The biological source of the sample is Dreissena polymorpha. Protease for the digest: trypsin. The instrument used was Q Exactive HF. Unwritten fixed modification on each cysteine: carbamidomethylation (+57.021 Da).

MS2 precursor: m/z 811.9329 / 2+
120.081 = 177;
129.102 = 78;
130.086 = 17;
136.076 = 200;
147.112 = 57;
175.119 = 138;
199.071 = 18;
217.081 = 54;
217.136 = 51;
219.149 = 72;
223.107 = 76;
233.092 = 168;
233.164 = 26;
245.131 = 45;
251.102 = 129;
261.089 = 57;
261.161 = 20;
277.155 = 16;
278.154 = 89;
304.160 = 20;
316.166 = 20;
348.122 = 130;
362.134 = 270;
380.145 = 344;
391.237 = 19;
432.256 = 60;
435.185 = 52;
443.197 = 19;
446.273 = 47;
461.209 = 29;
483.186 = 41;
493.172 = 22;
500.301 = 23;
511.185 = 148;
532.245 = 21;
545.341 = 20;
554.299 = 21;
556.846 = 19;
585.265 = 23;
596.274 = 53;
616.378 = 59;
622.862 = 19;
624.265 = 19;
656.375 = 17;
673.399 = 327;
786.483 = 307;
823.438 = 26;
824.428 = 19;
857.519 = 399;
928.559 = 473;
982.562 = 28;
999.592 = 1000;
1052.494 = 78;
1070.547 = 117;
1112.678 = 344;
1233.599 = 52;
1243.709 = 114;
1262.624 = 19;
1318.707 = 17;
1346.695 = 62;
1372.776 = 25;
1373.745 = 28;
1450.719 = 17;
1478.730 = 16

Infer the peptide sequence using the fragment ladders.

A precursor at m/z 811.9329 with charge 2+ means a neutral mass of 1621.851 Da.

In the y series, reading runs from the C-terminus and begins at water plus a proton (19.018):
y1 175.119: +156.101 = R
y2 304.160: +129.041 = E
y3 432.256: +128.096 = K
y4 545.341: +113.085 = L/I
y5 616.378: +71.037 = A
y6 673.399: +57.021 = G
y7 786.483: +113.084 = L/I
y8 857.519: +71.036 = A
y9 928.559: +71.040 = A
y10 999.592: +71.033 = A
y11 1112.678: +113.086 = L/I
y12 1243.709: +131.031 = M
Difference between MH+ and the last y ion: 379.15 = a gap that this step does not resolve

b ladder, starting at 1.007 for a proton, read from the N-terminus:
b2 251.102: +250.095 = perhaps S + Y (order unknown)
b3 380.145: +129.043 = E
b4 511.185: +131.040 = M
b5 624.265: +113.080 = L/I

These steps get as far as <250.095>EMLAAALGALKER, leaving the gaps open. Any L could be I.

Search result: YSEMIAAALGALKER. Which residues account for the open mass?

YS accounts for the 250.095 gap (calc. 250.095).
Whole peptide: calculated 1621.850 Da, measured 1621.851.

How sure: very high, 99%
Ions assigned:
mz,ion
136.076,imm. Y
175.119,y1
199.071,internal SE-H2O
217.081,internal SE
217.136,internal MI-CO
223.107,a2
233.092,b2-H2O
245.131,internal MI
251.102,b2
261.089,internal EM
304.160,y2
316.166,internal MIA
348.122,internal SEM
362.134,b3-H2O
380.145,b3
432.256,y3
461.209,internal SEMI
493.172,b4-H2O
500.301,y10(2+)
511.185,b4
545.341,y4
556.846,y11(2+)
596.274,a5
616.378,y5
624.265,b5
656.375,y6-NH3
673.399,y6
786.483,y7
857.519,y8
928.559,y9
982.562,y10-NH3
999.592,y10
1112.678,y11
1243.709,y12